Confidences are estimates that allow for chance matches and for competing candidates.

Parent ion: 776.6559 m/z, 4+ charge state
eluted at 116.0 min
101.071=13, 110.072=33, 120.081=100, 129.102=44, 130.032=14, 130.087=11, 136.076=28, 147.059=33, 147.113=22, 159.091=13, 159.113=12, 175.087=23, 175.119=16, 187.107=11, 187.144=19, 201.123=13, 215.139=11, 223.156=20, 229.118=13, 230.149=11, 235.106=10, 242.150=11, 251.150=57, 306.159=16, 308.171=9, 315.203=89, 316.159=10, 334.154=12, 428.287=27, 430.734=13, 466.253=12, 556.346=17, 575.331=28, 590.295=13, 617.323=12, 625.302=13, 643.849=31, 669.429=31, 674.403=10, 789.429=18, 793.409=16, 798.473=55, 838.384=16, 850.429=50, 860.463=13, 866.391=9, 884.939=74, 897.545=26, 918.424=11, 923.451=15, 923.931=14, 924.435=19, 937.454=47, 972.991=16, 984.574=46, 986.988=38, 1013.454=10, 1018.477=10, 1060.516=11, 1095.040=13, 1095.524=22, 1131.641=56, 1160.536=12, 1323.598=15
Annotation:
y1	147.113
y3	315.203
y4	428.287
y5	556.346
y6	669.429
y7	798.473
y8	897.545
y9	984.574
y10	1131.641
b2	251.150
b3	308.171
b6	575.331
b7	674.403
b8	789.429
b9	860.463
b9(2+)	430.734
b10(2+)	466.253
b13(2+)	643.849
b16(2+)	793.409
b17(2+)	850.429
b18(2+)	937.454
b18(3+)	625.302
b19(2+)	986.988
b20(2+)	1060.516
y1-18	129.102
y1-17	130.087
y2-17	201.123
b21-18(2+)	1095.040
b21-17(2+)	1095.524
a2	223.156
internal SV-28	159.113
internal SV	187.107
internal VE	229.118
internal FS	235.106
internal LQ	242.150
Q immonium	101.071
H immonium	110.072
F immonium	120.081
First choice: HLGPGLVDAAQARPSDNC[Propionamide]VFSVELQLPAK
Confidence: 90%
Modifications: propionamide on C18
Elemental formula: C136H219N39O42S
Error: +0.8 ppm
Intensity explained: 70%
Cleavages seen: 20 of 28
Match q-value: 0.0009
Order taken from the database: H1-L2, P4-L6, Q11-R13, P14-D16, P27-A28

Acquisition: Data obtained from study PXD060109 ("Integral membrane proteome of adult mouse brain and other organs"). Organism of origin: Mus musculus. Conditions of this sample: genotype: wild type; material: intestine; extract: integral membrane fraction (carbonate-extracted); time: adult. Peptides were produced with trypsin as the protease.